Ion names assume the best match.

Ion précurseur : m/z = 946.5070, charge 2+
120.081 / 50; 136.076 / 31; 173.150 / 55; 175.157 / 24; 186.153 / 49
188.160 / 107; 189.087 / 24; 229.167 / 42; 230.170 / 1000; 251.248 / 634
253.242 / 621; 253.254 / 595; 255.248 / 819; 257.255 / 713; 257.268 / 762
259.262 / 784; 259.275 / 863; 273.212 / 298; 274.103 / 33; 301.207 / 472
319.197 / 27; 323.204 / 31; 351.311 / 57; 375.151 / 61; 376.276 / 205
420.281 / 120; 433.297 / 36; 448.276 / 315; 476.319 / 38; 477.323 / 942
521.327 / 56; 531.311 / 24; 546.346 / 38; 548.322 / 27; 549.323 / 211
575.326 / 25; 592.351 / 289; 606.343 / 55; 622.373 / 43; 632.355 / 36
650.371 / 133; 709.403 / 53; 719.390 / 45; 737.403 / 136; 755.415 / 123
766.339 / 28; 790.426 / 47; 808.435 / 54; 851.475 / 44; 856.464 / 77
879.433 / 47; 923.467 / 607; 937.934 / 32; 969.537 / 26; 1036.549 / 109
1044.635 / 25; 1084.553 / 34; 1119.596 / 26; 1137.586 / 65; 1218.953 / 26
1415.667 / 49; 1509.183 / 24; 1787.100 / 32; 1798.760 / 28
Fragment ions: 376.276 = y1; 477.323 = y2; 592.351 = y3; 755.415 = y4; 856.464 = y5; 969.537 = y6; 301.207 = b1; 448.276 = b2; 549.323 = b3; 650.371 = b4; 737.403 = b5; 808.435 = b6; 923.467 = b7; 1036.549 = b8; 575.326 = y3-NH3; 531.311 = b3-H2O; 632.355 = b4-H2O; 719.390 = b5-H2O; 790.426 = b6-H2O; 1119.596 = b9-H2O; 273.212 = a1; 420.281 = a2; 521.327 = a3; 622.373 = a4; 709.403 = a5; 274.103 = int(SAD); 375.151 = int(TSAD); 120.081 = F immonium; 136.076 = Y immonium; 230.170 = whole tag
Suggested sequence: [TMT6plex]-AFTTSADITYN[Deamidated]TK[TMT6plex] (99%)
Mods: a TMT 6/10/11-plex tag on the N-terminus, deamidation on N11 and a TMT 6/10/11-plex tag on K13; Matched intensity: 45%; Backbone bonds with an ion: 12 of 12

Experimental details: Source species: Mytilus galloprovincialis. The proteins underwent trypsin digestion. Acquired on LTQ Orbitrap Elite.